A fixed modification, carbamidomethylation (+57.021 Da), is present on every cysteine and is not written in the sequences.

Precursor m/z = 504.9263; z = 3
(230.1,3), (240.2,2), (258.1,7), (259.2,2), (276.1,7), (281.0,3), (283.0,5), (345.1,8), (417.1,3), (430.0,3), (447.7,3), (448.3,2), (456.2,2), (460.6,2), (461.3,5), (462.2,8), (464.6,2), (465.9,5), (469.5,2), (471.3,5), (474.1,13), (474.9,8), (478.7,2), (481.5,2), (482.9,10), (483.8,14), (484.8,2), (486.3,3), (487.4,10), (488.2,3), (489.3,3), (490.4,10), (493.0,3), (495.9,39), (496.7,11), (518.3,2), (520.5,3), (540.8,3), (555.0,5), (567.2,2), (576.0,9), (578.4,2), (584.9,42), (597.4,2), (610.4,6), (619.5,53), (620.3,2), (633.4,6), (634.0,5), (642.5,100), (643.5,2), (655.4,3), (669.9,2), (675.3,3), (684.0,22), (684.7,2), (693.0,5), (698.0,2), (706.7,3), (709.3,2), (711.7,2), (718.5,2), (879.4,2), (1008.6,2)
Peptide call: TKDERVEHLEEK
Estimated confidence: 0.99
Chemical formula: C63H105N19O24 | Error: -0.6 ppm | Backbone bonds with an ion: 8 of 11 | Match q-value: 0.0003 | Neutral mass: 1511.757 Da
Matched peaks: 276.1 y_2, 518.3 y_4, 655.4 y_5, 584.9 y_9++, 642.5 y_10++, 230.1 b_2, 345.1 b_3, 474.1 b_4, 555.0 b_9++, 619.5 b_10++, 684.0 b_11++, 258.1 y_2-H2O, 576.0 y_9-H2O++

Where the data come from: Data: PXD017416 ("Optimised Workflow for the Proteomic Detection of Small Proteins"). Sample organism: Bacillus subtilis subsp. subtilis str. 168. Sample details: strain: 168 trp+; material: cells; extract: Lys-C digest; method: LTQ Orbitrap Elite, CID. Tandem mass spectra were obtained by CID. The fragment scans are low resolution (about ±0.5 m/z).